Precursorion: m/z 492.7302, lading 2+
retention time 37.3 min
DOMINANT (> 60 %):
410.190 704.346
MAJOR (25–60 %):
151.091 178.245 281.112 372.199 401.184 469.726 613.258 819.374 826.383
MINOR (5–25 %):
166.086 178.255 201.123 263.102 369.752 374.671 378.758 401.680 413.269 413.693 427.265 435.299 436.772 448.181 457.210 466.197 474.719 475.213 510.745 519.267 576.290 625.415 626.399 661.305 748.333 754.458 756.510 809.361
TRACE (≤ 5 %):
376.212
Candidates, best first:
  ASGRFGQDF, probability 99%
Intensity explained: 64% | Bond coverage: 7 of 8 | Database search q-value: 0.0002 | Species: Homo sapiens
Peak identities:
ion	m/z
b(8)++	410.190
b(7)	704.346
b(8)	819.374
y(2)	281.112
y(7)	826.383
b(4)	372.199
b(8)-H2O++	401.184
y(5)	613.258
y(8)++	457.210
b(5)	519.267
y(1)	166.086
b(6)	576.290
y(2)-H2O	263.102
y(7)-NH3	809.361
b(8)-NH3++	401.680
y(4)-H2O	448.181
y(4)	466.197
y(7)++	413.693

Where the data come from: Biological source: Homo sapiens. Sample conditions: material: CD34-enriched hematopoietic progenitor cells from mobilized blood; clinical group: benign (no hematological malignancy); extract: HLA class I peptides (W6/32 immunoaffinity); method: nano-LC-MS/MS, Orbitrap Fusion Lumos, CID, positive. Peptides analyzed as is, no protease digest. The fragmentation method was CID.